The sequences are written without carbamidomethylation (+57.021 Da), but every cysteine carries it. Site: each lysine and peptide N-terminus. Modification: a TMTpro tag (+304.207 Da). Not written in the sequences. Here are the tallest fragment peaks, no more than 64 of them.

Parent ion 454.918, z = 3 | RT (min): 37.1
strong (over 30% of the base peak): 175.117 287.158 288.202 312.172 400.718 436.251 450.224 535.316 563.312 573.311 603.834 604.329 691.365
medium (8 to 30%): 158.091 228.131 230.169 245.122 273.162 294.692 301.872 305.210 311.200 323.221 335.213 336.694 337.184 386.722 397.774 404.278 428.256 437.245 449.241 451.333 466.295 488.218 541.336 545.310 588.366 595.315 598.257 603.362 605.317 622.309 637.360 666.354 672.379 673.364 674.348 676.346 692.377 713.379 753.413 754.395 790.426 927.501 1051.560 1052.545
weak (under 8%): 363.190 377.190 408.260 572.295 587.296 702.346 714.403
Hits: {"MHVQLSTSR": "high, 99%"}
Calculated mass: 1361.7410 Da
Intensity explained: 50%
Bonds covered: 7 of 8
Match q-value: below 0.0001
Precursor neutral mass: 1361.732 Da
Stretches of unproven order: T7-S8
Interpreted peaks:
158.091,y1-NH3+
175.117,y1+
228.131,int VQ
245.122,y2-NH3+
287.158,b2++
305.210,cleaved tag
336.694,b3++
337.184,y6-H2O++
363.190,y3+
386.722,y7-H2O++
400.718,b4++
408.260,a1+
436.251,b1+
449.241,parent-NH3+++
450.224,y4+
545.310,a2+
563.312,y5+
573.311,b2+
672.379,b3+
673.364,y6-H2O+
674.348,y6-NH3+
691.365,y6+
790.426,y7+
927.501,y8+

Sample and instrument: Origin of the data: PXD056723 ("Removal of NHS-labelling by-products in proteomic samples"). The study covers Homo sapiens and Bos taurus. Sample details: strain: Expi293; material: cell line tryptic peptides; treatment: Tris quench. The protein sample was treated with trypsin for digestion. Precursors were fragmented using HCD; instrument: Orbitrap Ascend.